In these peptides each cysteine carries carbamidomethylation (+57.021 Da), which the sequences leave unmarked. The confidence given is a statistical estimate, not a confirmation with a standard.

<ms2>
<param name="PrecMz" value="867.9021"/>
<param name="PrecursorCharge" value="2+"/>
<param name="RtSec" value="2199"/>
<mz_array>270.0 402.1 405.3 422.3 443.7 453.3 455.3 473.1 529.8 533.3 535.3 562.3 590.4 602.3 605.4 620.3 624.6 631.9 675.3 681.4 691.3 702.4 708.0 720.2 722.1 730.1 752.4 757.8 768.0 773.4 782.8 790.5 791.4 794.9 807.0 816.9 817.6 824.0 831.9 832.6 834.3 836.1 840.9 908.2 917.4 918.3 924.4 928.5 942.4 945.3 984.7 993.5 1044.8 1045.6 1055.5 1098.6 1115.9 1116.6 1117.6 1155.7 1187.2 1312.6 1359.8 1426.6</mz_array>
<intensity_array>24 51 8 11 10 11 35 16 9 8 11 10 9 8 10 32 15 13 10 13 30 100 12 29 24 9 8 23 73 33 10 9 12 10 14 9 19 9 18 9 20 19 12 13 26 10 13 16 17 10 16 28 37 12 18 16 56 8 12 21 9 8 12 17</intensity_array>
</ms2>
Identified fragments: y5 = 605.4, y6 = 702.4, y7 = 817.6, y9 = 1044.8, y10 = 1115.9, y11++ = 631.9, y15++ = 768.0, b5 = 402.1, b6 = 473.1, b7 = 620.3, b8 = 691.3, b9 = 790.5, b14 = 1359.8, y8-NH3 = 928.5, y10-NH3 = 1098.6, b3-H2O = 270.0, b6-H2O = 455.3, b7-H2O = 602.3
Proposed peptide: [+27.9949]-GDSGGAFAVQDPNDKTK
Match probability: 0.85
Other possibilities: none
PTMs: formylation on the N-terminus
Error: +2.3 ppm
Share of listed intensity explained: 46%
Cleavages seen: 10 of 16
Protein's organism: Homo sapiens
Order not shown by the fragments: G1-D2, S3-G5, N13-D14, K15-K17

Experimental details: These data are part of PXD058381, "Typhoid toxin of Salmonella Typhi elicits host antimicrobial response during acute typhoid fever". The sample material stems from Homo sapiens. Experimental condition: material: blood plasma, immunodepleted of 14 abundant proteins. Proteins were subjected to digestion with trypsin. Note that the data were acquired on LTQ Orbitrap Elite with CID fragmentation. Expect fragment mass errors of up to 0.5 m/z.